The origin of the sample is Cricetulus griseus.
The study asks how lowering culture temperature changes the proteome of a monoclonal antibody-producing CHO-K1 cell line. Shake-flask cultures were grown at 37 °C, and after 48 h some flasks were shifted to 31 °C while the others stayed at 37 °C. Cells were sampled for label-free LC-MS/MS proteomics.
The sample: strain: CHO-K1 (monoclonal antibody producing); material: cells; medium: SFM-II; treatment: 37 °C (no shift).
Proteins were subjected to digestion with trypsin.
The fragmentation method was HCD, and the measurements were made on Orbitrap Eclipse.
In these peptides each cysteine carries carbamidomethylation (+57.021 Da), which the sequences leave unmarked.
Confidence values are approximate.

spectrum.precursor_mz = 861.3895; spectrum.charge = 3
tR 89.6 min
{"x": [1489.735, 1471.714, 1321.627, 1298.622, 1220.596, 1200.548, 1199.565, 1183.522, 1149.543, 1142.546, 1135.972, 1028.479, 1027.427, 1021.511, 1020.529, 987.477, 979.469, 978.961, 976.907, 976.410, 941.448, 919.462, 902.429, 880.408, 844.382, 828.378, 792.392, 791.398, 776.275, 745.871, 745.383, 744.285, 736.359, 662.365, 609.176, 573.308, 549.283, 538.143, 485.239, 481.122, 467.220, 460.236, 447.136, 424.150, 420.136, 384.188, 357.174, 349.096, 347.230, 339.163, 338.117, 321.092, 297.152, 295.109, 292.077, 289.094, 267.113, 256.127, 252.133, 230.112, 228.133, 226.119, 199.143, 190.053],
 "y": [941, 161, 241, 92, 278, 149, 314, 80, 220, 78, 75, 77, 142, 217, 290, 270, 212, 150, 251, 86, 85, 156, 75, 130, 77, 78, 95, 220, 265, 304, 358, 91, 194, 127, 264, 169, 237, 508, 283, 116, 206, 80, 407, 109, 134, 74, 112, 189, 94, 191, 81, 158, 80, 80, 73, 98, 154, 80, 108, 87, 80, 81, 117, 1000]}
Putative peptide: [Acetyl]-M[Oxidation]MCGAPSATQPATAETQEISDTVK
Confidence: likely, 80%
Could also be: [Acetyl]-MM[Oxidation]CGAPSATQPATAETQEISDTVK (unlikely, 10%)
The peaks do not settle the modification site.
Annotation under the best match: 190.053 [b(1)], 226.119 [int QP], 230.112 [int TQ], 256.127 [int APS], 289.094 [int CGA], 292.077 [int MC], 297.152 [int QPA], 321.092 [b(2)], 347.230 [y(3)], 349.096 [int MCG], 357.174 [int PSAT], 420.136 [int MCGA], 460.236 [y(8)^2], 481.122 [b(3)], 538.143 [b(4)], 549.283 [y(5)], 609.176 [b(5)], 662.365 [y(6)], 736.359 [y(14)-18^2], 745.383 [y(14)^2], 791.398 [y(7)], 902.429 [y(8)-17], 919.462 [y(8)], 978.961 [y(19)-17^2], 979.469 [y(19)-17^2 isotope], 987.477 [y(19)^2], 1020.529 [y(9)], 1149.543 [y(10)], 1220.596 [y(11)], 1321.627 [y(12)], 1471.714 [y(14)-18], 1489.735 [y(14)]